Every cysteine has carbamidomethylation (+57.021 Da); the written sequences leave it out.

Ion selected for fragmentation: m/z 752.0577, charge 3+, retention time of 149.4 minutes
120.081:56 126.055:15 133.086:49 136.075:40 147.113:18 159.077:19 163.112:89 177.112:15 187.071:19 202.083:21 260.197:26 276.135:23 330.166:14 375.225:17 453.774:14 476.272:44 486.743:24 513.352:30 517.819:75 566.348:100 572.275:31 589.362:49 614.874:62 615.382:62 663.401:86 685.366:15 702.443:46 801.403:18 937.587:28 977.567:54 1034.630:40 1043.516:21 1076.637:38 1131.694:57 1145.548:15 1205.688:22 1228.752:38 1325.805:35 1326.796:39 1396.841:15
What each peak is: {"y1": 147.113, "y2": 260.197, "y3": 375.225, "y4": 476.272, "y5": 589.362, "y6": 702.443, "y8": 977.567, "y9": 1076.637, "y10": 1205.688, "b2": 187.071, "b6": 572.275, "a2": 159.077, "int(LTD)": 330.166, "imm. F": 120.081, "imm. Y": 136.075}
Interpretation: DANSALLSNYEVFQLLTDLK (confidence 99%)
Modified residues: none
Formula: C101H160N24O34
Monoisotopic mass: 2253.1529 Da
Error: -0.7 ppm
Intensity explained: 33%
Bonds covered: 11 of 19
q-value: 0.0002
Source protein: DNA-directed RNA polymerase III subunit RPC9 (CRCP, O75575)
Residues: 5-24
Organism: Homo sapiens
Measured neutral mass: 2253.151 Da
Further peaks fit a co-eluting peptide: GSSGASVAAAAAAAVAVVESMVTATEVAPPPPPVEVPIRK/5 at m/z 751.81, with y4 513.352, y8 937.587, b14 1043.516, y10 1131.694, y11 1228.752, y12 1325.805, y13 1396.841

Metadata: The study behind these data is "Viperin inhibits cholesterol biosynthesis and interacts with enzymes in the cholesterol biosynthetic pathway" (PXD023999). Taxonomy: Homo sapiens. Sample details: strain: HEK293T; material: cells; genotype: 3x-FLAG empty vector; treatment: anti-FLAG pull-down; extract: anti-FLAG immunoprecipitation. Protease for the digest: trypsin. Fragmentation by HCD; spectra measured on Orbitrap Fusion.